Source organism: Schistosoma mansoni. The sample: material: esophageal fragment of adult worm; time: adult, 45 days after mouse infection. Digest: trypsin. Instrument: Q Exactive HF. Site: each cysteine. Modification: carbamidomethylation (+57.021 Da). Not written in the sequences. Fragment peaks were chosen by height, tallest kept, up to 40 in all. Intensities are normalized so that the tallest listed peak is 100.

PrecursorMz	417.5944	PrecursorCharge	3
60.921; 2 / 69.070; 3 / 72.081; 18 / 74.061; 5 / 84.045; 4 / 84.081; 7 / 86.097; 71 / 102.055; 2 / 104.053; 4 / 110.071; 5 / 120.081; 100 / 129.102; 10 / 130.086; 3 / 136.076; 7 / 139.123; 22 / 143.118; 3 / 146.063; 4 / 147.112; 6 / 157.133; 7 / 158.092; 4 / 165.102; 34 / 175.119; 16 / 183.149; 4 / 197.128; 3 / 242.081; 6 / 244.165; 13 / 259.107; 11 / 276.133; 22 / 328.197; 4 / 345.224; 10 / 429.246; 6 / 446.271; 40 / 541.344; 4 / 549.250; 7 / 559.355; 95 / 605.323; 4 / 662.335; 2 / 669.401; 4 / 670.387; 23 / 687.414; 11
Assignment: EKPIEVIVVPK
Conf.: about even, 60%
Alternatives: none in contention
Precursor neutral mass: 1249.761 Da
Annotation: 147.112: y1+; 74.061: y1++; 244.165: y2+; 129.102: y1-H2O+; 130.086: y1-NH3+; 446.271: b8-NH3++; 102.055: a1+; 72.081: imm V; 84.045: imm E-H2O; 84.081: imm K-NH3; 86.097: imm L/I